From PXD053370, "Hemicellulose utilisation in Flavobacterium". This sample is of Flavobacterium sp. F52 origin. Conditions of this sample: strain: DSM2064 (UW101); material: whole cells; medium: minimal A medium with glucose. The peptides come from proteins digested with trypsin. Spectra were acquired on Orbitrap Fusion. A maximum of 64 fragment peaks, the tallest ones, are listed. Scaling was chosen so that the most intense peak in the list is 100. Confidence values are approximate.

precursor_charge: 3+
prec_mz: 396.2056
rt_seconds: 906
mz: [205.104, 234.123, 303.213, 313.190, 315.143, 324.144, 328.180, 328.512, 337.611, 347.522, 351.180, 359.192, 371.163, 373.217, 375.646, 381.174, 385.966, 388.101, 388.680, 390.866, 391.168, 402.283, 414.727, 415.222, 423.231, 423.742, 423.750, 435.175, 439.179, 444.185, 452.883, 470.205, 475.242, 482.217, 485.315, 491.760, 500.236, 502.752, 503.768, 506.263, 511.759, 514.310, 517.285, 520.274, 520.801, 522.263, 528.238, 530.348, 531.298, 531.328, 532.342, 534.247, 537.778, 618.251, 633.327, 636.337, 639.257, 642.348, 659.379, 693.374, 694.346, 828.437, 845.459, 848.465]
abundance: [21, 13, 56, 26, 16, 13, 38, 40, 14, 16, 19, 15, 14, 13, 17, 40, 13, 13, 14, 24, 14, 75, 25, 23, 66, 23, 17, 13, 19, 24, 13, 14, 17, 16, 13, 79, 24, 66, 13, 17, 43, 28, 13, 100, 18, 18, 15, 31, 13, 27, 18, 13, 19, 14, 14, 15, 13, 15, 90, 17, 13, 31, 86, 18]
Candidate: FGHWEQVKR
Conf.: almost certain
Molecular formula: C55H79N17O13 | Calculated mass: 1185.6043 Da | Precursor mass error: -7.9 ppm | Intensity explained: 51% | Observed mass: 1185.595 Da | Order not shown by the fragments: K8-R9
Labelled peaks: {"303.213": "y2", "324.144": "b3-H2O", "328.180": "y7+++", "328.512": "y7+++ isotope", "402.283": "y3", "414.727": "y6-NH3++", "423.231": "y6++", "444.185": "int(WEQ)", "491.760": "y7++", "500.236": "a4", "511.759": "y8-NH3++", "520.274": "y8++", "528.238": "b4", "530.348": "y4", "639.257": "b5-H2O", "642.348": "y5-NH3", "659.379": "y5", "828.437": "y6-NH3", "845.459": "y6"}